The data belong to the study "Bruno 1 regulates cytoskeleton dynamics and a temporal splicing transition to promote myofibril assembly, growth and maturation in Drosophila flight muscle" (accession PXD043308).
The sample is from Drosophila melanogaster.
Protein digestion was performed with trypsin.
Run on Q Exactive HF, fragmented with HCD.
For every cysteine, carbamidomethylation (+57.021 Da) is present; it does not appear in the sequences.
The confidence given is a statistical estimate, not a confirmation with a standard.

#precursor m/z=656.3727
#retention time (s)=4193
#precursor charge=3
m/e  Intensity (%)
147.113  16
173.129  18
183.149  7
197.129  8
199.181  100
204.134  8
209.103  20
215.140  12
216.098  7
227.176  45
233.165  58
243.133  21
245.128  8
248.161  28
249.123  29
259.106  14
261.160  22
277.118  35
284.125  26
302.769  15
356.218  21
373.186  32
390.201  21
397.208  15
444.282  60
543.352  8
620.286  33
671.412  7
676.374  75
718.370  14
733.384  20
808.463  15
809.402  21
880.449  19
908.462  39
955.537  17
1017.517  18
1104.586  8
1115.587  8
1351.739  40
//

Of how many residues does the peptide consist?
17 residues.

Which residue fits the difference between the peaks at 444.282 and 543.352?
Gap 99.070: valine (V), residue mass 99.068.

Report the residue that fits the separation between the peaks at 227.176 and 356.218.
A gap of 129.042 fits glutamate (E), residue mass 129.043.

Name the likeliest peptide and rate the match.
- LLEFIPGEIFHQVPVTK | secure

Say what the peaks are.
- y1, 147.11
- int(VP), 197.13
- a2, 199.18
- int(LE-CO), 215.14
- b2, 227.18
- int(FI-CO), 233.17
- int(LE), 243.13
- y2, 248.16
- int(EF-CO), 249.12
- int(EF-H2O), 259.11
- int(FI), 261.16
- int(EF), 277.12
- int(PGE), 284.13
- b3, 356.22
- int(LEF), 390.20
- int(IPGE), 397.21
- y4, 444.28
- y5, 543.35
- y6, 671.41
- y12^2+, 676.37
- y7, 808.46
- y8, 955.54
- y12, 1351.74

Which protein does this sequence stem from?
Hydroxylysine kinase (Hykk, Q8SY12), residues 177 to 193.

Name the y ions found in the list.
y1, y2, y4, y5, y6, y7, y8 and y12.

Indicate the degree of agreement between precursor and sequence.
We calculate m/z 656.3715, so the error is +1.8 ppm.